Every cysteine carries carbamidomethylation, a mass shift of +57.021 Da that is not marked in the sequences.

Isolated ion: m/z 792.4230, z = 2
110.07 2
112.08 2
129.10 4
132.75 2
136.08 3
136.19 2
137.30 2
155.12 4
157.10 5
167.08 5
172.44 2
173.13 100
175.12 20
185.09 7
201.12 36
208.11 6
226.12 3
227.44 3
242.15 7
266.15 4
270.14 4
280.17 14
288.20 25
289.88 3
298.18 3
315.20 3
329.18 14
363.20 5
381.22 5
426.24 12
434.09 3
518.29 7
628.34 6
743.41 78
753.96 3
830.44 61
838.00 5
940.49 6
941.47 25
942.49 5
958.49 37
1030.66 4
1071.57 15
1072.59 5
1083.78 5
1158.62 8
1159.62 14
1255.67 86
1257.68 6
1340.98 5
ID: SLQPSLQSPQTELR
How sure: confident, 99%
Bonds covered: 10 of 13 | Precursor neutral mass: 1582.831 Da
Annotated peaks: 175.12 = y1+, 288.20 = y2+, 518.29 = y4+, 743.41 = y6+, 830.44 = y7+, 958.49 = y8+, 1071.57 = y9+, 1158.62 = y10+, 1255.67 = y11+, 628.34 = y11++, 201.12 = b2+, 329.18 = b3+, 426.24 = b4+, 940.49 = y8-H2O+, 941.47 = y8-NH3+, 173.13 = a2+, 157.10 = internal-PS-CO, 167.08 = internal-PS-H2O, 185.09 = internal-PS, 226.12 = internal-QP, 242.15 = internal-LQ, 280.17 = internal-PSL-H2O, 298.18 = internal-PSL

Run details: Taxon: Homo sapiens. Fragmentation = HCD.